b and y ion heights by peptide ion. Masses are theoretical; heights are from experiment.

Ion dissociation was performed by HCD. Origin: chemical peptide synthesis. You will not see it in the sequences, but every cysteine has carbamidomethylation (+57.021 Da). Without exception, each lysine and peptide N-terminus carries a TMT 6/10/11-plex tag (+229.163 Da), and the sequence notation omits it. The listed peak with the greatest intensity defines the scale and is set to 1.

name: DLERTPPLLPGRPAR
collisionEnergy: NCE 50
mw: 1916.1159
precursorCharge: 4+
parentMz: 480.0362
Mass	int	label
172.11	0.150	y3^2
175.12	0.550	y1
246.16	0.040	y2
250.16	0.020	y4^2
278.67	0.010	y5^2
327.20	0.240	y6^2
343.21	0.380	y3
345.20	1.000	b1
372.22	0.560	b4^2
383.74	0.060	y7^2
422.74	0.430	b5^2
440.28	0.050	y8^2
444.27	0.010	y12^3
458.28	0.330	b2
471.27	0.030	b6^2
488.81	0.150	y9^2
519.79	0.120	b7^2
537.33	0.050	y10^2
556.33	0.010	y5
576.33	0.060	b8^2
587.32	0.220	b3
653.38	0.100	y6
743.42	0.010	b4
766.47	0.020	y7
879.55	0.010	y8
976.61	0.010	y9
//

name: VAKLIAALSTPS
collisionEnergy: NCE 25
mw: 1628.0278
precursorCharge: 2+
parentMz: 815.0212
Mass	int	label
203.10	0.220	y2
304.15	0.060	y3
329.24	0.020	b1
527.87	0.040	b6^2
563.39	0.090	b7^2
575.30	0.010	y6
619.93	0.280	b8^2
663.45	0.280	b9^2
713.97	1.000	b10^2
983.70	0.020	b5
1054.74	0.020	b6
1125.78	0.020	b7
1238.86	0.020	b8
1325.89	0.020	b9
1426.94	0.030	b10
//

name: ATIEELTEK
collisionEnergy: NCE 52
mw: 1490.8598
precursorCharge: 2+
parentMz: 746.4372
Mass	int	label
301.21	1.000	b1
376.28	0.220	y1
402.26	0.780	b2
505.32	0.060	y2
515.34	0.170	b3
606.37	0.040	y3
644.38	0.230	b4
719.45	0.010	y4
773.42	0.090	b5
//

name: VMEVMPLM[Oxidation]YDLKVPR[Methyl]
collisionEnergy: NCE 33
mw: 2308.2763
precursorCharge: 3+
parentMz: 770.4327
Mass	int	label
189.13	0.140	y1
286.19	0.200	y2
329.24	0.370	b1
371.76	0.040	y4^2
385.26	0.080	y3
428.30	1.000	y5^2
460.28	0.090	b2
485.82	0.050	y6^2
567.35	0.100	y7^2
589.32	0.270	b3
640.87	0.040	y8^2
688.39	0.460	b4
742.51	0.070	y4
745.93	0.290	y10^2
811.45	0.120	y11^2
819.43	0.730	b5
855.60	0.080	y5
860.99	0.080	y12^2
925.51	0.040	y13^2
963.02	0.090	b12^2
970.62	0.060	y6
991.03	0.170	y14^2
1012.56	0.120	b13^2
1029.57	0.120	b7
1133.69	0.100	y7
1454.69	0.070	b10
1490.86	0.040	y10
//

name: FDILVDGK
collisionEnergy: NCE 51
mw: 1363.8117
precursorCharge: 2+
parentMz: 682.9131
Mass	int	label
376.28	0.050	y1
377.24	0.130	b1
433.30	0.190	y2
492.27	1.000	b2
548.32	0.050	y3
605.35	0.140	b3
647.39	0.020	y4
718.43	0.050	b4
760.48	0.010	y5
//

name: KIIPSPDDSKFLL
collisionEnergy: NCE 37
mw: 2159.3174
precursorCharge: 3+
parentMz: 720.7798
Mass	int	label
245.19	0.010	y2
294.22	0.260	b1^2
350.76	0.800	b2^2
407.30	1.000	b3^2
455.83	0.040	b4^2
499.34	0.200	b5^2
582.33	0.040	y8^2
587.43	0.130	b1
605.38	0.060	b7^2
662.90	0.080	b8^2
674.37	0.020	y10^2
700.51	0.160	b2
706.41	0.020	b9^2
749.51	0.040	y4
813.60	0.160	b3
836.54	0.120	y5
885.04	0.010	b10^2
951.57	0.060	y6
997.68	0.040	b5
1066.60	0.030	y7
1163.65	0.140	y8
1250.68	0.040	y9
1324.79	0.010	b8
1347.74	0.160	y10
1460.82	0.010	y11
//

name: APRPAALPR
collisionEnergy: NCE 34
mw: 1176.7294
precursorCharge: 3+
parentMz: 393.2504
Mass	int	label
175.12	0.270	y1
272.17	0.230	y2
277.68	0.790	b3^2
301.21	0.790	b1
312.70	0.260	y6^2
326.21	0.020	b4^2
361.73	0.060	b5^2
385.26	0.180	y3
397.25	0.450	b6^2
398.26	0.050	b2
439.27	0.270	y8^2
453.79	0.600	b7^2
456.29	0.520	y4
527.33	0.420	y5
624.38	1.000	y6
722.45	0.030	b5
793.49	0.030	b6
//

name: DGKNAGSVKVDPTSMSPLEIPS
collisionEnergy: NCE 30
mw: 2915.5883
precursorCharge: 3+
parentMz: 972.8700
Mass	int	label
203.10	0.854	y2
316.19	0.097	y3
345.20	0.081	b1
472.78	0.032	b5^2
655.37	0.016	y6
772.97	0.048	b9^2
822.51	0.081	b10^2
873.52	0.016	b4
880.02	1.000	b11^2
958.52	0.016	y16^2
979.07	0.048	b13^2
1022.59	0.048	b14^2
1088.11	0.129	b15^2
1088.61	0.113	b7
1131.62	0.419	b16^2
1236.69	0.097	b18^2
1301.21	0.484	b19^2
1357.75	0.210	b20^2
1759.03	0.016	b11
//

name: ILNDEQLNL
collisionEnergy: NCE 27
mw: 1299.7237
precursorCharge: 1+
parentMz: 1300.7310
Mass	int	label
343.25	0.300	b1
456.34	0.310	b2
487.29	0.010	y4
570.38	0.240	b3
685.41	0.830	b4
814.45	0.560	b5
845.40	0.020	y7
942.51	0.900	b6
958.48	0.080	y8
1055.59	1.000	b7
1169.64	0.670	b8
//